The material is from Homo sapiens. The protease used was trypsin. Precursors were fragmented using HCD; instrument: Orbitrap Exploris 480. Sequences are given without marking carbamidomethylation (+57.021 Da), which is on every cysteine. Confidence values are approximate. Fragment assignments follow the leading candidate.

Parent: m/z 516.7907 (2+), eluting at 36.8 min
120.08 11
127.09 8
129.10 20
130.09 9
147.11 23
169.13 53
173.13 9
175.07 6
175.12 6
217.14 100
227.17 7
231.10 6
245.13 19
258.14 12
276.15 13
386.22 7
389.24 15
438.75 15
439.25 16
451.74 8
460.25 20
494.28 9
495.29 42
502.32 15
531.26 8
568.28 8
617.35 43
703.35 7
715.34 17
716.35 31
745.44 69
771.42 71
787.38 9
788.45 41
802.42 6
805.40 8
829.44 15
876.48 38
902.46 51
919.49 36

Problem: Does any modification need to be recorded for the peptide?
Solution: Yes, this peptide has carbamylation on K3.

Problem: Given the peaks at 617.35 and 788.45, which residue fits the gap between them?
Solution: It works out to 171.10, which fits lysine (K) with carbamylation (residue mass 171.10).

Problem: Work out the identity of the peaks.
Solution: 147.11 -> y1 +K, 276.15 -> y2 +E, 389.24 -> y3 +L, 502.32 -> y4 +I, 617.35 -> y5 +D, 788.45 -> y6 +K(carb), 919.49 -> y7 +M, 460.25 -> y7 2+, 245.13 -> b2 +IM, 531.26 -> b4 +K(carb)D, 129.10 -> y1-H2O, 130.09 -> y1-NH3, 258.14 -> y2-H2O, 771.42 -> y6-NH3, 386.22 -> y6-NH3 2+, 902.46 -> y7-NH3, 451.74 -> y7-NH3 2+, 217.14 -> a2, 227.17 -> int. IL

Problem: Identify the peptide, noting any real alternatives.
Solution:
#1 IMK(carb)DILEK | 0.90

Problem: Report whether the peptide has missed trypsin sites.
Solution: Missed cleavages: none.